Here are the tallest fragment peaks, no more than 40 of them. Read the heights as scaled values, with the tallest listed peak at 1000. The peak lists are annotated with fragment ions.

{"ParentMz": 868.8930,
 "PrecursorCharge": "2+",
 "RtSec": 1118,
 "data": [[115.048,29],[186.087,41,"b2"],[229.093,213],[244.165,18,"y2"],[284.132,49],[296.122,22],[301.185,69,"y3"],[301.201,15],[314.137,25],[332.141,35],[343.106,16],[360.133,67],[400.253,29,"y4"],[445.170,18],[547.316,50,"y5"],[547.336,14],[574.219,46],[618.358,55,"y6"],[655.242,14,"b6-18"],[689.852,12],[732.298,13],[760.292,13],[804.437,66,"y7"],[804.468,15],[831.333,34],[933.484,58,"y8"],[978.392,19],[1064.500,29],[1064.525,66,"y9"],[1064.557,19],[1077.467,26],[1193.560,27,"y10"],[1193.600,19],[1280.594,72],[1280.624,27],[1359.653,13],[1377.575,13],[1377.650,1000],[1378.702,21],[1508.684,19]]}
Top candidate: ANM[+15.9949]PNEMEWAFVGPK [high]
Modifications: oxidation on M3
Elemental formula: C77H113N19O23S2
Observed mass: 1735.771 Da
Order not fixed by the main ion series: A1-N2, M3-N5, P14-K15

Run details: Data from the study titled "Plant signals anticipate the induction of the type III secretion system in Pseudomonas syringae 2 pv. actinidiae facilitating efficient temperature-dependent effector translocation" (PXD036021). Source organism: Pseudomonas syringae. The protein sample was treated with trypsin for digestion. Acquired on TripleTOF 5600.